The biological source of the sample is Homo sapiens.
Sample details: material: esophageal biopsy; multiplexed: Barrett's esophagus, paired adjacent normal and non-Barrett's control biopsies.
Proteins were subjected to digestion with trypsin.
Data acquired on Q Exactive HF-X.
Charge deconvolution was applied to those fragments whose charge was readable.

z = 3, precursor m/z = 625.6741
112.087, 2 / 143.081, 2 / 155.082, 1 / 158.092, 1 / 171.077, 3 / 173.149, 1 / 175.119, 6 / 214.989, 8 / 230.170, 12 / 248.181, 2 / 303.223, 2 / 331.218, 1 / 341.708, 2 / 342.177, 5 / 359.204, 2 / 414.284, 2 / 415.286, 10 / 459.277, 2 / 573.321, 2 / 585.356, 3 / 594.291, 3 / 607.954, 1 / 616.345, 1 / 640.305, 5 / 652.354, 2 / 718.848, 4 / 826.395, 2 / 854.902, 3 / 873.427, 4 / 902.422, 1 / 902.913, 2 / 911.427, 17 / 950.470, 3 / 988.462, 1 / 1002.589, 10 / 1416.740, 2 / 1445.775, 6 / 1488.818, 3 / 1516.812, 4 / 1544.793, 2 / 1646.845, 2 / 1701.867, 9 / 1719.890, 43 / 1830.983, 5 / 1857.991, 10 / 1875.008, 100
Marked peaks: 175.119 [y1], 359.204 [y3], 1002.589 [y7], 1416.740 [y11], 1544.793 [y12], 331.218 [b1], 459.277 [b2], 573.321 [b3], 873.427 [b6], 1445.775 [b9], 1516.812 [b10], 158.092 [y1-NH3], 342.177 [y3-NH3], 303.223 [a1], 1488.818 [a10], 1875.008 [prec], 112.087 [imm(R-NH3)], 230.170 [tag ion]
Top candidate: (+229.16)-TQNGQDK(+229.16)TNAPSR
Reliability: very high
Modifications: a TMT 6/10/11-plex tag on the N-terminus and a TMT 6/10/11-plex tag on K7 | Precursor mass error: -0.4 ppm | Matched intensity: 53% | Bond coverage: 7 of 12 | Source protein: Activity-dependent neuroprotector homeobox protein (ADNP, Q9H2P0) | Neutral mass: 1874.000 Da | Order not fixed by the main ion series: G4-D6, K7-N9, P11-S12